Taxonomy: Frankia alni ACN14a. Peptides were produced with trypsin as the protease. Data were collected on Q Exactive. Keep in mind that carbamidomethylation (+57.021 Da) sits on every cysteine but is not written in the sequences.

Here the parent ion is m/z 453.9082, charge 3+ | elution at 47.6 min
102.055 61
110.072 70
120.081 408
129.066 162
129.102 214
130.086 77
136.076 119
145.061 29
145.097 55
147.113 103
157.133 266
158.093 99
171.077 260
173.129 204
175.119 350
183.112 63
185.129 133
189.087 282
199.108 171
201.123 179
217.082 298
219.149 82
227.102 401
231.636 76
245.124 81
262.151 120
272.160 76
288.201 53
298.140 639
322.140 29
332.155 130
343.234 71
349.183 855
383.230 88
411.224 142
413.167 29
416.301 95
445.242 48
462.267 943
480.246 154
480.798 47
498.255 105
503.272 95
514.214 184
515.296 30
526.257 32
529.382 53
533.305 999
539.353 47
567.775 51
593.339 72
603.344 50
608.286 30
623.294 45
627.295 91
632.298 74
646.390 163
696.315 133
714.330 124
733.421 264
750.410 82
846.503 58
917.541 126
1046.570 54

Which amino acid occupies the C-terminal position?
Arginine, written R.

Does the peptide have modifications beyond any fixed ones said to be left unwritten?
None to report.

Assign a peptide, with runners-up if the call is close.
TDPEALSLAISSR, 99%

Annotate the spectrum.
102.055,immonium E
157.133,int. AL-CO
158.093,y1-NH3
173.129,int. LS-CO
175.119,y1
183.112,int. LS-H2O
185.129,int. AL
189.087,a2
199.108,int. PE-CO
201.123,int. LS
217.082,b2
227.102,int. PE
231.636,y4(2+)
245.124,y2-NH3
262.151,y2
272.160,int. ALS
298.140,int. PEA
332.155,y3-NH3
349.183,y3
411.224,int. PEAL
413.167,int. DPEA
445.242,y4-NH3
462.267,y4
498.255,int. PEALS
514.214,b5
515.296,y5-H2O
533.305,y5
627.295,b6
646.390,y6
696.315,b7-H2O
714.330,b7
733.421,y7
846.503,y8
917.541,y9

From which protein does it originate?
Activator of Hsp90 ATPase homologue 1/2-like C-terminal domain-containing protein (FRAAL3029, Q0RLD2), residues 3 to 15.

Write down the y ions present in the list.
y1, y2, y3, y4, y5, y6, y7, y8 and y9.

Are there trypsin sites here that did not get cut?
Zero.